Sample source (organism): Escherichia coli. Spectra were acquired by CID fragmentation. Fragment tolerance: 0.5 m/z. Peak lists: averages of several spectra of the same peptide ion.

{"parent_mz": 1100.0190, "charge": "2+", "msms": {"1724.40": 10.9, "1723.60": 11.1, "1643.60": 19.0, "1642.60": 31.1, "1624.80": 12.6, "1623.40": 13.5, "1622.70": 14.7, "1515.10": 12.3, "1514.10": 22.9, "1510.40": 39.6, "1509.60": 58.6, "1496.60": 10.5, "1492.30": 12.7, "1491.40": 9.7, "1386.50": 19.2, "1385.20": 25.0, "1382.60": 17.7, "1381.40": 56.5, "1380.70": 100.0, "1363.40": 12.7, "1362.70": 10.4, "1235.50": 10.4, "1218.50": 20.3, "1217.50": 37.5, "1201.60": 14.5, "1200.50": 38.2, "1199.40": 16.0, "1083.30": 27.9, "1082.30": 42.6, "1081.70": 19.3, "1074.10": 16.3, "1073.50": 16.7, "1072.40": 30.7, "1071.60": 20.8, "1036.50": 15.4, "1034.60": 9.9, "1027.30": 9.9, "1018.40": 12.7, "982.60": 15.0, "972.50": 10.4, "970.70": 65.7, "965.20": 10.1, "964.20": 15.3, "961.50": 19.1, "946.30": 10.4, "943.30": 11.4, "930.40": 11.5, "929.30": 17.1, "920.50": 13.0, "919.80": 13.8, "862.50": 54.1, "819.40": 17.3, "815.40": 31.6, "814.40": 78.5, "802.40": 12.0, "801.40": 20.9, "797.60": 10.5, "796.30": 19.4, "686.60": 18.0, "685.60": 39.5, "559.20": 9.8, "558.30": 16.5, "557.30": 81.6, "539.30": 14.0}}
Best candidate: MQTDTLEYQC(cam)DEKPLTVK - very strong
Explained intensity: 55%
From protein: Membrane-bound lysozyme inhibitor of C-type lysozyme (mliC, P28224)
Protein positions: 28-45
Stretches of unproven order: Q9-C10, E12-K13, P14-K18
Marked peaks: 557.30 y5+, 814.40 y7+, 929.30 y8+, 1217.50 y10+, 1380.70 y11+, 1509.60 y12+, 1622.70 y13+, 862.50 y14++, 919.80 y15++, 970.70 y16++, 1034.60 y17++, 819.40 b7+, 1642.60 b13+, 539.30 y5-H2O+, 1072.40 y9-NH3+, 1200.50 y10-NH3+, 558.30 y5+ M+1, 815.40 y7+ M+1, 930.40 y8+ M+1, 1073.50 y9-NH3+ M+1, 1201.60 y10-NH3+ M+1, 1218.50 y10+ M+1, 1510.40 y12+ M+1, 1643.60 b13+ M+1